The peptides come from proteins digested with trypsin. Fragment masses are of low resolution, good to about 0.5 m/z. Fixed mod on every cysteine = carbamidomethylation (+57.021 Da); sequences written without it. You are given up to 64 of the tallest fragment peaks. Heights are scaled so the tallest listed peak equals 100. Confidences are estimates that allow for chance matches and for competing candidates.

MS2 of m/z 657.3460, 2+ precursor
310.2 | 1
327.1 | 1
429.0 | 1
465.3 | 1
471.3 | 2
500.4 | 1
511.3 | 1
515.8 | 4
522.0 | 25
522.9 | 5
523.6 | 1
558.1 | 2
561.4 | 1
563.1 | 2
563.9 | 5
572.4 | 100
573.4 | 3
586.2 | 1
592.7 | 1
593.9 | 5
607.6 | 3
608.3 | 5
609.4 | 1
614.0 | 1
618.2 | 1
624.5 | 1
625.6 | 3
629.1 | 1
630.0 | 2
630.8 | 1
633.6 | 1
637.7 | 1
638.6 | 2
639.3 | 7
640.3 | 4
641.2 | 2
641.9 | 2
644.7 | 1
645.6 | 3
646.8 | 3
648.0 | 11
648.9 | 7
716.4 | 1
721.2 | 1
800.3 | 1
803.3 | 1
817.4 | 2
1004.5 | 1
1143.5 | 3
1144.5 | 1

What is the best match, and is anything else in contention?
VAPNDTGHVIYK
Reliability: 0.99

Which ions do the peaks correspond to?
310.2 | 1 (unknown)
327.1 | 1 (unknown)
429.0 | 1 (unknown)
465.3 | 1 (unknown)
471.3 | 2 (unknown)
500.4 | 1 (unknown)
511.3 | 1 (unknown)
515.8 | 4 (unknown)
522.0 | 25 (y4)
522.9 | 5 (y4 M+1)
523.6 | 1 (unknown)
558.1 | 2 (unknown)
561.4 | 1 (unknown)
563.1 | 2 (unknown)
563.9 | 5 (unknown)
572.4 | 100 (y10^2)
573.4 | 3 (unknown)
586.2 | 1 (unknown)
592.7 | 1 (unknown)
593.9 | 5 (unknown)
607.6 | 3 (unknown)
608.3 | 5 (unknown)
609.4 | 1 (unknown)
614.0 | 1 (unknown)
618.2 | 1 (unknown)
624.5 | 1 (unknown)
625.6 | 3 (unknown)
629.1 | 1 (unknown)
630.0 | 2 (unknown)
630.8 | 1 (unknown)
633.6 | 1 (unknown)
637.7 | 1 (unknown)
638.6 | 2 (unknown)
639.3 | 7 (unknown)
640.3 | 4 (unknown)
641.2 | 2 (unknown)
641.9 | 2 (unknown)
644.7 | 1 (unknown)
645.6 | 3 (unknown)
646.8 | 3 (unknown)
648.0 | 11 (p-H2O^2)
648.9 | 7 (unknown)
716.4 | 1 (unknown)
721.2 | 1 (unknown)
800.3 | 1 (unknown)
803.3 | 1 (unknown)
817.4 | 2 (unknown)
1004.5 | 1 (unknown)
1143.5 | 3 (y10)
1144.5 | 1 (y10 M+1)

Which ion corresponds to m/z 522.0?
Peak m/z 522.0 -> y4: the last 4 residues (VIYK), charge 1+.